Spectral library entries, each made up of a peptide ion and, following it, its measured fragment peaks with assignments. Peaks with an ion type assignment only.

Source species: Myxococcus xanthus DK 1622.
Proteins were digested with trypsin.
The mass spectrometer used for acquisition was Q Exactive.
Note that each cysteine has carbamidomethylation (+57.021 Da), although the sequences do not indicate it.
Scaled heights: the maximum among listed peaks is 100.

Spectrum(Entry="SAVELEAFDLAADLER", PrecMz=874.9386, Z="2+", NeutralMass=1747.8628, peak_list=[(131.082, 14, "a2"), (143.118, 25, "AV-28 internal"), (159.076, 35, "b2"), (171.113, 34, "AV internal"), (173.092, 30, "EA-28 internal"), (175.119, 36, "y1"), (185.128, 4, "LA internal"), (201.086, 9, "EA internal"), (201.123, 14, "VE-28 internal"), (215.139, 17, "EL-28 internal"), (225.123, 10, "EL-18 internal"), (229.118, 44, "VE internal"), (240.134, 12, "b3-18"), (243.134, 23, "EL internal"), (258.145, 50, "b3"), (300.156, 9, "AVE internal"), (304.162, 9, "y2"), (314.172, 10, "LEA internal"), (342.203, 11, "VEL internal"), (354.166, 9, "ELE-18 internal"), (359.192, 12, "a4"), (369.177, 17, "b4-18"), (372.177, 8, "ELE internal"), (387.187, 54, "b4"), (417.245, 40, "y3"), (443.212, 4, "ELEA internal"), (482.257, 10, "b5-18"), (500.275, 15, "b5"), (532.272, 22, "y4"), (603.309, 37, "y5"), (629.312, 13, "b6"), (674.346, 43, "y6"), (682.338, 7, "b7-18"), (700.355, 8, "b7"), (787.430, 48, "y7"), (902.460, 69, "y8"), (1049.526, 86, "y9"), (1120.564, 100, "y10"), (1231.594, 12, "y11-18"), (1249.606, 95, "y11"), (1362.693, 50, "y12"), (1491.724, 25, "y13")])
Match probability: 99%